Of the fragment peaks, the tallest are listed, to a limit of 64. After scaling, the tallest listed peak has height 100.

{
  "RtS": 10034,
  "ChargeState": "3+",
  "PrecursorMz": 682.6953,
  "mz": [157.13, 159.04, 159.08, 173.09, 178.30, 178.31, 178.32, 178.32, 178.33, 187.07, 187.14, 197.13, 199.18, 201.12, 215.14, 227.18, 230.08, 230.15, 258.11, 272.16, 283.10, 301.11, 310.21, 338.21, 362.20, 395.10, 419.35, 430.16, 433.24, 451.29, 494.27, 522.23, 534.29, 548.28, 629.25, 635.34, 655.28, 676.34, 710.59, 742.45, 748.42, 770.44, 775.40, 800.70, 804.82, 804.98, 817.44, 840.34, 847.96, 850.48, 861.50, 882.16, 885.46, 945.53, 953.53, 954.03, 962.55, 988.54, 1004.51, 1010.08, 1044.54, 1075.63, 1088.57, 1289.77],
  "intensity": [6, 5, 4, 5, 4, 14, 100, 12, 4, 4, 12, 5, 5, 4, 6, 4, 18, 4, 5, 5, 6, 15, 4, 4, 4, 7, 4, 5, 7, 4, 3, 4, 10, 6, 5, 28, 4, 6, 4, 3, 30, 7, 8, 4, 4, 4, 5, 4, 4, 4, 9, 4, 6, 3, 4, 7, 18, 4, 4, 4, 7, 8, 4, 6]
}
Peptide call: [Carbamyl]-DAAEQAQTLLTILTTANTK
Certainty: very likely
Next best: none found
Mods: carbamylation on the N-terminus; Chemical formula: C86H148N24O33; Calculated monoisotopic mass: 2045.0641 Da; Mass error: +0.0 ppm; Matched intensity: 36%; Backbone bonds with an ion: 14 of 18; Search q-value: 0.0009; Order not shown by the fragments: Q5-A6, T8-L9, N17-K19
Identified fragments:
m/z 159.04: b1
m/z 173.09: y3-NH3^2+
m/z 230.08: b2
m/z 230.15: y2-H2O
m/z 283.10: b3-H2O
m/z 301.11: b3
m/z 362.20: y3
m/z 430.16: b4
m/z 433.24: y4
m/z 534.29: y5
m/z 629.25: b6
m/z 635.34: y6
m/z 748.42: y7
m/z 840.34: b8-H2O
m/z 861.50: y8
m/z 945.53: y9-NH3
m/z 962.55: y9
m/z 1075.63: y10
m/z 1289.77: y12

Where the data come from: Experimental condition: organism: Homo sapiens; method: Orbitrap Fusion Lumos, trypsin digest, EThcD. Digestion was done with trypsin. Which fragmentation method? HCD.